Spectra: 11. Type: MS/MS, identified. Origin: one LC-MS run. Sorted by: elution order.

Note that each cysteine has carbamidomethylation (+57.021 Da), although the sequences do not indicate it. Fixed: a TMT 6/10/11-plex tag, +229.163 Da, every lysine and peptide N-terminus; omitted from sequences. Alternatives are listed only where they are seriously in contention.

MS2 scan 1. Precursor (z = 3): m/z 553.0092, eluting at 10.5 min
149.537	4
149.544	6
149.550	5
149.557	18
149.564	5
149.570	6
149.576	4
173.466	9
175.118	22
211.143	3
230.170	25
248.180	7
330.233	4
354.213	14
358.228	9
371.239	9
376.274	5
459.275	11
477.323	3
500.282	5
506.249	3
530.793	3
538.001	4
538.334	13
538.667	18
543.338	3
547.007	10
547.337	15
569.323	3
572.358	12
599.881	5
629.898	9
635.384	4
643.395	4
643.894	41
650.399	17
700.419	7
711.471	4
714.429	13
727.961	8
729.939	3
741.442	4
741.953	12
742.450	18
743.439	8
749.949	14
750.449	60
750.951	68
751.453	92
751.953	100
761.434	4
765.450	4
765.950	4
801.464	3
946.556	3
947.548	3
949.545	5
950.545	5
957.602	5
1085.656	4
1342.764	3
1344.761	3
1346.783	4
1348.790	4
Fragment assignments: b7++ (643.89), tag ion (230.17), y1+ (175.12), b9++ isotope (742.45), y9++ (650.40), p-NH3+++ (547.34), y3-NH3+ (354.21), b9++ (741.95), b3+ (572.36), b2+ (459.28), p-H2O+++ (547.01), y3+ (371.24), b1+ (358.23), b4+ (700.42), y6+ (957.60), y8++ (599.88), a1+ (330.23), y4-NH3+ (711.47), b7-NH3++ (635.38), y7+ (1085.66), y7++ (543.34), b5+ (801.46)
Peptide: QTLQTQKPVR (0.99)
Elemental formula: C67[13C]8H131N19[15N]2O20
From protein: Methyltransferase-like protein (CTHT_0042840, G0SAM8)

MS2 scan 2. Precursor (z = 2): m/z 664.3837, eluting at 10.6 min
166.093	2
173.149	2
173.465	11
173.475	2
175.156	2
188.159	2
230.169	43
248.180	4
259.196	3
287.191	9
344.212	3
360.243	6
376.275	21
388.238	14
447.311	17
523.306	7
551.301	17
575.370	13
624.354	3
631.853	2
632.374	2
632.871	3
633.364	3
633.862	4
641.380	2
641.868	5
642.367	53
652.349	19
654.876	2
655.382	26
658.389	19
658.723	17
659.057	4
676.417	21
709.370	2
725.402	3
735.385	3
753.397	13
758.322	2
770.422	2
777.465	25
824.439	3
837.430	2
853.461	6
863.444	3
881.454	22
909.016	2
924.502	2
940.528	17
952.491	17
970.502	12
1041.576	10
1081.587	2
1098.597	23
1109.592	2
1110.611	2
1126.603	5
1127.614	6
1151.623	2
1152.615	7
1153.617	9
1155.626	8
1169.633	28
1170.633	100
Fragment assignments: tag ion (230.17), p-H2O++ (655.38), y5+ (777.47), b6+ (881.45), y4+ (676.42), y1+ (376.28), b4+ (652.35), y2+ (447.31), b7+ (952.49), y6+ (940.53), b3+ (551.30), b2+ (388.24), y3+ (575.37), b5+ (753.40), y7+ (1041.58), b1+ (287.19), a3+ (523.31), a2+ (360.24), a6+ (853.46), a5+ (725.40), b6-H2O+ (863.44), a4+ (624.35), b5-H2O+ (735.39), a1+ (259.20), a7+ (924.50)
Peptide: GTYTTQAK (0.99)
Elemental formula: C53[13C]8H100N12[15N]2O18
From protein: Alpha-mannosidase (CTHT_0067100, G0SGP6)

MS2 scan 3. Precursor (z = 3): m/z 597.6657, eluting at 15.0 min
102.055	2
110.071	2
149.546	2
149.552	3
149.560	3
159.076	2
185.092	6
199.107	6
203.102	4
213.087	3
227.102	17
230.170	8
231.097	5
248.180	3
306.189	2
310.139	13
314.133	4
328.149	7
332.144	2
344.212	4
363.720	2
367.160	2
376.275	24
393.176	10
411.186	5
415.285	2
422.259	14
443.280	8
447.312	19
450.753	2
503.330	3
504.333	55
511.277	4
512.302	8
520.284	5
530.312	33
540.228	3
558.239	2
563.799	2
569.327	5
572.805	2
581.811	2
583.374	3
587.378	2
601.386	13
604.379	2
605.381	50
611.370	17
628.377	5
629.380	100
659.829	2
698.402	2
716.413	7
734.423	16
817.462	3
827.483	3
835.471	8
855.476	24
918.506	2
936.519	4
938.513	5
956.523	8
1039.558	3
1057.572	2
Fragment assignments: b4+ (629.38), y3+ (504.33), y4+ (605.38), b3+ (530.31), y1+ (376.28), b6+ (855.48), y2+ (447.31), b4-H2O+ (611.37), internal-PE (227.10), y5+ (734.42), internal-PET-H2O (310.14), a4+ (601.39), tag ion (230.17), y6+ (835.47), b2+ (443.28), b7+ (956.52), b3-H2O+ (512.30), internal-PET (328.15), y5-H2O+ (716.41), internal-TT-H2O (185.09), internal-PE-CO (199.11), b7-H2O+ (938.51), internal-ET (231.10), y7+ (936.52), internal-TT (203.10), b1+ (344.21), internal-ETT-H2O (314.13), internal-ET-H2O (213.09), b8-H2O+ (1039.56), y6-H2O+ (817.46), a6+ (827.48), y9-H2O++ (572.81), y7-H2O+ (918.51), internal-TG (159.08), internal-PETTE (558.24), y9++ (581.81), b8+ (1057.57), a2+ (415.29), imm E (102.06), internal-ETT (332.14)
Peptide: NVSVPETTETGAK (0.99)
Elemental formula: C71[13C]8H133N17[15N]2O27
From protein: UBL3-like ubiquitin domain-containing protein (CTHT_0039510, G0S4A8)

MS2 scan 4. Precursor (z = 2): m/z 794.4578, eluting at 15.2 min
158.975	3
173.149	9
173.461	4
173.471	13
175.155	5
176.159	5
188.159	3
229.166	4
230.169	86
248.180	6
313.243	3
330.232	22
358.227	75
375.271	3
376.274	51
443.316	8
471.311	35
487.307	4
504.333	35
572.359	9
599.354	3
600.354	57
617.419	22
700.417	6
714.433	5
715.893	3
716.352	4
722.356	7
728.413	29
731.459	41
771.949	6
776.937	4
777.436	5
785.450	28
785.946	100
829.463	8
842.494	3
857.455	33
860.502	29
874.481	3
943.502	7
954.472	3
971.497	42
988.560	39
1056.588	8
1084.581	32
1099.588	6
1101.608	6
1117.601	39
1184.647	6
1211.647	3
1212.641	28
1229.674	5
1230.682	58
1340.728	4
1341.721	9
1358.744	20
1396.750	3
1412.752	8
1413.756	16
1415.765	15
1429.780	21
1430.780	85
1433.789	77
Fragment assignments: p-NH3++ (785.95), tag ion (230.17), b1+ (358.23), y8+ (1230.68), b3+ (600.35), y1+ (376.27), b6+ (971.50), y4+ (731.46), y7+ (1117.60), y6+ (988.56), y2+ (504.33), b2+ (471.31), b5+ (857.46), b7+ (1084.58), y5+ (860.50), b4+ (728.41), p-H2O++ (785.45), b8+ (1212.64), a1+ (330.23), y3+ (617.42), a3+ (572.36), a2+ (443.32), a5+ (829.46), a7+ (1056.59), a6+ (943.50), a8+ (1184.65), y7-H2O+ (1099.59), a4+ (700.42), y4-NH3+ (714.43), y2-NH3+ (487.31), y5-H2O+ (842.49), b6-NH3+ (954.47)
Peptide: QLEQENLQK (0.99)
Elemental formula: C63[13C]8H120N16[15N]2O22
From protein: Putative tropomyosin protein (CTHT_0027890, G0S7E8)

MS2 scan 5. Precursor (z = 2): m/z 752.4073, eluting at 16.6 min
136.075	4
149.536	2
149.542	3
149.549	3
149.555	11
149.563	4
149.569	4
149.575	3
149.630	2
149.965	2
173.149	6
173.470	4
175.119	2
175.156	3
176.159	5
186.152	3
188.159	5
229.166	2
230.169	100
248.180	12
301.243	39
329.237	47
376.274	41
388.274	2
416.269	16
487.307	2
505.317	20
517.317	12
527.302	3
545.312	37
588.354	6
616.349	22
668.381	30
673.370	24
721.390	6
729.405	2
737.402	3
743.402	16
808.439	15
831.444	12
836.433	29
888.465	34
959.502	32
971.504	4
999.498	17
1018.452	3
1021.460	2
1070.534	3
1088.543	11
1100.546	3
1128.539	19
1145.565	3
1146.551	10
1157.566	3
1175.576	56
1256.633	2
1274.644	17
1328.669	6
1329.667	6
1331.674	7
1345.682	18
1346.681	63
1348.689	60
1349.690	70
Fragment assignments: tag ion (230.17), y8+ (1175.58), b1+ (329.24), y1+ (376.27), a1+ (301.24), b3+ (545.31), y5+ (888.47), y6+ (959.50), y3+ (668.38), b6+ (836.43), b5+ (673.37), b4+ (616.35), y2+ (505.32), b8+ (1128.54), b7+ (999.50), p-H2O++ (743.40), b2+ (416.27), a6+ (808.44), y4+ (831.44), a3+ (517.32), y7+ (1088.54), a4+ (588.35), imm Y (136.08), a7+ (971.50), b3-H2O+ (527.30), a8+ (1100.55), y8-H2O+ (1157.57), y7-H2O+ (1070.53), a2+ (388.27), y2-H2O+ (487.31)
Peptide: VSEAGYYEK (0.99)
Elemental formula: C63[13C]8H108N12[15N]2O21
From protein: Phosphoacetylglucosamine mutase (CTHT_0052760, G0SDR9)

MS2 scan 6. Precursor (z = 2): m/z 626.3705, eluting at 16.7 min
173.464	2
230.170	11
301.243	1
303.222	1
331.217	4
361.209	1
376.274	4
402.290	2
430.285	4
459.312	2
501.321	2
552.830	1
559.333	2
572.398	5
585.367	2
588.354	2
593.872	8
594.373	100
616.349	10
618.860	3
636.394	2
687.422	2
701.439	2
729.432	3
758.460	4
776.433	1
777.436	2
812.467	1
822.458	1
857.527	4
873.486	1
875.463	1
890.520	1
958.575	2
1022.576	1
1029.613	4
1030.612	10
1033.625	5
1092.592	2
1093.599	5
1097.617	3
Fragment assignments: p-CH4SO++ (594.37), tag ion (230.17), b4+ (616.35), y3-CH4SO+ (572.40), b1+ (331.22), y5-CH4SO+ (758.46), y1+ (376.27), y6-CH4SO+ (857.53), b2+ (430.29), b5+ (729.43), y3+ (636.39), y4-CH4SO+ (687.42), a4+ (588.35), a5+ (701.44), b3+ (501.32), a2+ (402.29), y2-CH4SO+ (459.31), a1+ (303.22), y5+ (822.46), b6-CH4SO+ (812.47)
Peptide: TVADLM[+15.9949]K (0.90)
Elemental formula: C49[13C]8H100N10[15N]2O16S
From protein: Phosphoglycerate kinase (CTHT_0037370, G0S7X8)

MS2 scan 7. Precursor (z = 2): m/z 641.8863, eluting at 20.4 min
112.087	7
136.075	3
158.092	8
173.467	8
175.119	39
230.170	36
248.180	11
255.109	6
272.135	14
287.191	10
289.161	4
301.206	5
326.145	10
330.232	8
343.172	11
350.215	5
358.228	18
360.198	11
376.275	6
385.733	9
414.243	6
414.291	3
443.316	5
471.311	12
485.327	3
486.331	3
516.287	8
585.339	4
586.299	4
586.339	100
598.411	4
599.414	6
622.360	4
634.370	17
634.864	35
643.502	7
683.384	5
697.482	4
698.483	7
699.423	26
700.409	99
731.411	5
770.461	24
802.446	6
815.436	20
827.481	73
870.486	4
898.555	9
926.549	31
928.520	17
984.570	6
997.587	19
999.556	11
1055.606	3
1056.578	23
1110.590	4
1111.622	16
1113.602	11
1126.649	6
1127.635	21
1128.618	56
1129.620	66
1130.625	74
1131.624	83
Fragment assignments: y1+ (175.12), tag ion (230.17), y3-NH3+ (272.14), y4+ (360.20), y4-NH3+ (343.17), y1-NH3+ (158.09), imm R-NH3 (112.09), b1+ (301.21), b5+ (697.48), y3+ (289.16), b4+ (598.41), y6+ (586.30), b2+ (414.29), b3+ (485.33)
Peptide: ALAIVPEAGGR (0.90)
Elemental formula: C54[13C]4H100N15[15N]O16
From protein: Protein arginine methyltransferase NDUFAF7 (CTHT_0070890, G0SFH9)

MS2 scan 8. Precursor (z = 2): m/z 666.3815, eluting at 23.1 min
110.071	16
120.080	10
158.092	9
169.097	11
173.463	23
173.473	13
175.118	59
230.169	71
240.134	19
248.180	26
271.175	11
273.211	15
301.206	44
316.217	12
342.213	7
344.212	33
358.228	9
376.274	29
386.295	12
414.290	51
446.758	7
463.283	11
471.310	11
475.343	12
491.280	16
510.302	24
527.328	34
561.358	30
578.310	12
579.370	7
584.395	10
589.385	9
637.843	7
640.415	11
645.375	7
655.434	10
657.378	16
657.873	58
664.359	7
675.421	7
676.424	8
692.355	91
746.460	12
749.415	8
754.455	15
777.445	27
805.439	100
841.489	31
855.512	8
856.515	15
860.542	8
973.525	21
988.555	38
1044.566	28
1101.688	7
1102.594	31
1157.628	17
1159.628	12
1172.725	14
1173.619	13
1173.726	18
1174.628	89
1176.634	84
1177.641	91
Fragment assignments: b5+ (805.44), b4+ (692.36), tag ion (230.17), y1+ (175.12), p-NH3++ (657.87), y9+ (988.56), y5+ (527.33), b1+ (344.21), y8+ (841.49), b8+ (1044.57), a5+ (777.45), y5-NH3+ (510.30), b7+ (973.53), internal-PAA (240.13), b2+ (491.28), p-H2O++ (657.38), y7+ (754.46), a1+ (316.22), b3+ (578.31), y6+ (640.42), a2+ (463.28), internal-PA (169.10), y2-NH3+ (271.18), imm F (120.08), y1-NH3+ (158.09), y3-NH3+ (342.21), a4+ (664.36)
Peptide: NFSNIPAALR (0.99)
Elemental formula: C57[13C]4H99N16[15N]O16
From protein: 2-methoxy-6-polyprenyl-1,4-benzoquinol methylase, mitochondrial (COQ5, G0S8V1)
Probably co-isolated: AGLLAAEVK, charge 2, m/z 665.43; its peaks: b2+ (358.23), y1+ (376.27), b3+ (471.31), y2+ (475.34), b4+ (584.40), b5+ (655.43), y4+ (675.42), y5+ (746.46), b7+ (855.51)

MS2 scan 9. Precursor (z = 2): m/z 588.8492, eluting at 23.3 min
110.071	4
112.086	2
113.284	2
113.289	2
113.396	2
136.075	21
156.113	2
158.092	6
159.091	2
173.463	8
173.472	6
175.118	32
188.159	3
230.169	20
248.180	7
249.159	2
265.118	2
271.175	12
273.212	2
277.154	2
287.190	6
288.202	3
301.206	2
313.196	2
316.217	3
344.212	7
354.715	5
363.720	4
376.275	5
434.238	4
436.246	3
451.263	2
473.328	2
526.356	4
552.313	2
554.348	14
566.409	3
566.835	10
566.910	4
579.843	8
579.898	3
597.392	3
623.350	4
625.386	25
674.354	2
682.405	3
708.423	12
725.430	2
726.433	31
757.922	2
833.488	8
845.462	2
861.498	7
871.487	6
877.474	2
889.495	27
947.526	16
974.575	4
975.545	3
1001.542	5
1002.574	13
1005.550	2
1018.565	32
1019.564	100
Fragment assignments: y1+ (175.12), b6+ (726.43), b7+ (889.50), b5+ (625.39), imm Y (136.08), tag ion (230.17), b4+ (554.35), b8+ (1002.57), b6-H2O+ (708.42), y2-NH3+ (271.18), p-H2O++ (579.84), y7+ (833.49), b2+ (344.21), a7+ (861.50), b1+ (287.19), y1-NH3+ (158.09), b7-H2O+ (871.49), a4+ (526.36), y3-NH3+ (434.24), y5+ (623.35), a5+ (597.39), y2+ (288.20), a2+ (316.22), y3+ (451.26), y4+ (552.31), internal-YL-CO (249.16), internal-TY (265.12), internal-YL (277.15), imm R-NH3 (112.09)
Peptide: GGPLATYLR (0.99)
Elemental formula: C51[13C]4H90N13[15N]O14
From protein: Cellobiose dehydrogenase-like protein (CTHT_0022390, G0S434)

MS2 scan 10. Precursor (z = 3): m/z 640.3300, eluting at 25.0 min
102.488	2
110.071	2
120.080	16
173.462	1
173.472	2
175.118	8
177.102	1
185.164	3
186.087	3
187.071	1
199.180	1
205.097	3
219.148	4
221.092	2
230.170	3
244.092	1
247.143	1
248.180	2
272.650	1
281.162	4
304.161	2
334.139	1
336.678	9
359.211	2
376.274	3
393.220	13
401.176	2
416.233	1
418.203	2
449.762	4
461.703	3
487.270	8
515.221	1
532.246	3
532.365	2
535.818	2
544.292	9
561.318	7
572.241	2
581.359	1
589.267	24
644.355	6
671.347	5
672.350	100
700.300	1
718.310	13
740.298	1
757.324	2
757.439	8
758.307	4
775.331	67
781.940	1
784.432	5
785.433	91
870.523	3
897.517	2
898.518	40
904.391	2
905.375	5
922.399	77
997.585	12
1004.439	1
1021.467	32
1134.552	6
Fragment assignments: b5+ (672.35), b6+ (785.43), y8+ (922.40), y7+ (775.33), b7+ (898.52), y9+ (1021.47), y5+ (589.27), imm F (120.08), y6+ (718.31), b8+ (997.59), b4+ (544.29), a6+ (757.44), b3+ (487.27), y1+ (175.12), y10+ (1134.55), a5+ (644.36), y8-NH3+ (905.38), y7-NH3+ (758.31), internal-VF-CO (219.15), tag ion (230.17), internal-FG (205.10), a7+ (870.52), y4+ (532.25), internal-GQ (186.09), y8++ (461.70), y8-H2O+ (904.39), y2+ (304.16), y3+ (418.20), y7-H2O+ (757.32), y3-NH3+ (401.18), y5-NH3+ (572.24), b1+ (359.21), internal-GE (187.07), internal-FGE (334.14), internal-VF (247.14), y4-NH3+ (515.22), y6-H2O+ (700.30), y9-NH3+ (1004.44), internal-NE (244.09), internal-FG-CO (177.10), b2+ (416.23)
Peptide: EGAGQLLVFGEGNNER (0.99)
Elemental formula: C79[13C]4H132N23[15N]O28
From protein: Carboxylic ester hydrolase (CTHT_0002330, G0RZB1)

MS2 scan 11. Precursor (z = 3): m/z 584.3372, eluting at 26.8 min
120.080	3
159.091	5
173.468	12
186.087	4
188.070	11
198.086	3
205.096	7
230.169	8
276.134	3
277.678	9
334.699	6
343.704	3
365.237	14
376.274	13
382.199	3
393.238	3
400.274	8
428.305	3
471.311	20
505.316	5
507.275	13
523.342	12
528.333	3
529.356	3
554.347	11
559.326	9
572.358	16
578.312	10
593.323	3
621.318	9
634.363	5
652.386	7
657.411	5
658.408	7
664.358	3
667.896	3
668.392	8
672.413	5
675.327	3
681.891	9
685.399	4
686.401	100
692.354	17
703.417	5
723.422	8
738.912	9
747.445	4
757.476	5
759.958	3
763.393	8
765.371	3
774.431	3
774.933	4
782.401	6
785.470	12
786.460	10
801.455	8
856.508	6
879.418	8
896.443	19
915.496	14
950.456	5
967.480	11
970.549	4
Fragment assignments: b6+ (915.50), y1+ (376.27), y2+ (523.34), b5+ (786.46), tag ion (230.17), y4+ (723.42), y3+ (652.39), b4+ (657.41), imm F (120.08), b2+ (428.31), b3+ (529.36)
Peptide: VVTQEEIAEFK (0.90)
Elemental formula: C74[13C]8H133N15[15N]2O24
From protein: General negative regulator of transcription subunit 4 (CTHT_0043390, G0S8U0)

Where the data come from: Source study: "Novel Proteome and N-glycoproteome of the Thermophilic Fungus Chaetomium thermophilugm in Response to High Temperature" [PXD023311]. Organism: Thermochaetoides thermophila. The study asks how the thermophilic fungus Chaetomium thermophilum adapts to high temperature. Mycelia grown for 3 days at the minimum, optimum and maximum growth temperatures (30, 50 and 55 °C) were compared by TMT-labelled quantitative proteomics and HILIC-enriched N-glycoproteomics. Experimental condition: strain: CGMCC 3.17990; material: mycelium; medium: CCM medium; time: 3 days growth; temperature: 30, 50 and 55 °C mixed in one TMT set; fraction: 11. Digestion was done with trypsin. The measurements used Q Exactive Plus as the mass spectrometer and HCD for fragmentation.